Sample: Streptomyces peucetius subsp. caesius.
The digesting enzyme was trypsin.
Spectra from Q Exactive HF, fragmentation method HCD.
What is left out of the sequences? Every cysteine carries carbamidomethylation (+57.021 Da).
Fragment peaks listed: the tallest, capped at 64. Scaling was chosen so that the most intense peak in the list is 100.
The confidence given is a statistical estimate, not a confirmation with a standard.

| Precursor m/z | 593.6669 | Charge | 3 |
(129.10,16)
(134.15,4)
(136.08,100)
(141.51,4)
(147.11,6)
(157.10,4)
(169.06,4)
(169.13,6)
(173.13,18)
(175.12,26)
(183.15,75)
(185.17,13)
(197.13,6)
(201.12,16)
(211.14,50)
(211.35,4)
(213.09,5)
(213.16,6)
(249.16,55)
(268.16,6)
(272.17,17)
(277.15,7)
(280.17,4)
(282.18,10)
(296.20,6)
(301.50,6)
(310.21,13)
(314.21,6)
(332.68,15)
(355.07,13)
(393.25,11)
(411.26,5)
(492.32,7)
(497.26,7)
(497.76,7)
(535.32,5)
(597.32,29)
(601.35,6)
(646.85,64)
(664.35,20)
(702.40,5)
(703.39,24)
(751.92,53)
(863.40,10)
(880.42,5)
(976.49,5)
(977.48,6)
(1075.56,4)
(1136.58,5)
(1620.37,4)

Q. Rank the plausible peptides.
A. IYPIVTVITDEGFRR
Conf.: secure
Other candidates: none in contention

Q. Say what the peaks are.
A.
ion	m/z
y(1) +R	175.12
y(4) +GFR	535.32
y(4)^2+	268.16
y(5) +E	664.35
y(5)^2+	332.68
y(7) +TD	880.42
y(8)^2+ +I	497.26
y(10)^2+ +TV	597.32
y(11)^2+ +V	646.85
y(12)^2+ +I	703.39
y(13)^2+ +P	751.92
b(2) +IY	277.15
y(7)-17	863.40
y(8)-17	976.49
y(9)-17	1075.56
a(2)	249.16
VT-28 internal	173.13
PI-28 internal	183.15
IV-28 internal	185.17
VT internal	201.12
PI internal	211.14
IV internal	213.16
IVT-18 internal	296.20
PIV internal	310.21
IVT internal	314.21
PIVT internal	411.26
immonium Y	136.08
y(8)^2+ 13C	497.76
y(8)-17 13C	977.48